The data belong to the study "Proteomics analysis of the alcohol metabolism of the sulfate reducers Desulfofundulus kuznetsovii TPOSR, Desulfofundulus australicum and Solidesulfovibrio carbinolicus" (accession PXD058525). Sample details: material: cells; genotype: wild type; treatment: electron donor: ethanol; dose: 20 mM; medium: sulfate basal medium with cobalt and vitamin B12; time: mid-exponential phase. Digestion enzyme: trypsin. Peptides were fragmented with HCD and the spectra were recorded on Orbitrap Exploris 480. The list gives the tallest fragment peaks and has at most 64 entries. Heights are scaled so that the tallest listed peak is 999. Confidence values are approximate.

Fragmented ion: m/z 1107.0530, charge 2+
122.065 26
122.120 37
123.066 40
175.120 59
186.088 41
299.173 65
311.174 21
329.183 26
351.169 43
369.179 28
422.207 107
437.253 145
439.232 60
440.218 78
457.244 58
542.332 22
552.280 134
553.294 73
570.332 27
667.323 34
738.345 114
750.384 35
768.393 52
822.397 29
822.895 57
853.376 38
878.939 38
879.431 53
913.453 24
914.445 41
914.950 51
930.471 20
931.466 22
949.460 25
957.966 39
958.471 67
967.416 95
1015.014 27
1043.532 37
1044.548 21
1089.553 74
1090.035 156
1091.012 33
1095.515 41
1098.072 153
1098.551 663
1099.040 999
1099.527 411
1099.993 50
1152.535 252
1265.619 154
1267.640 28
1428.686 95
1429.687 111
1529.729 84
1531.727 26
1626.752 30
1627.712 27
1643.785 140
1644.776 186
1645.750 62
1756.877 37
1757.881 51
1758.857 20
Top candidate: QGLSAINTYLGKNDADDYVR
Match probability: 0.99
Runners-up: nothing close
PTMs: none | Elemental formula: C95H149N27O34 | Calculated mass: 2212.0760 Da | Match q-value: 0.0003 | Source protein: Adenylyl-sulfate reductase subunit alpha (aprA, A0A4P6HRV0) | Protein positions: 72-91 | Observed mass: 2212.091 Da | Termini: one end was not made by the enzyme
Peak assignments: 175.120 y1, 437.253 y3, 552.280 y4, 738.345 y6, 853.376 y7, 967.416 y8, 1095.515 y9, 1152.535 y10, 1265.619 y11, 1428.686 y12, 1529.729 y13, 1643.785 y14, 822.397 y14++, 1756.877 y15, 878.939 y15++, 914.445 y16++, 957.966 y17++, 186.088 b2, 299.173 b3, 457.244 b5, 570.332 b6, 1626.752 y14-NH3, 949.460 y17-NH3++, 369.179 b4-NH3, 439.232 b5-H2O, 440.218 b5-NH3, 768.393 b8-NH3, 930.471 b9-H2O, 931.466 b9-NH3, 1044.548 b10-NH3, 822.895 b16-NH3++, 1758.857 b17-H2O, 542.332 a6, 1098.551 p-NH3++, 311.174 int(INT-H2O), 329.183 int(INT), 914.950 y16++ 13C, 958.471 y17++ 13C, 1429.687 y12 13C, 1644.776 y14 13C, 1757.881 y15 13C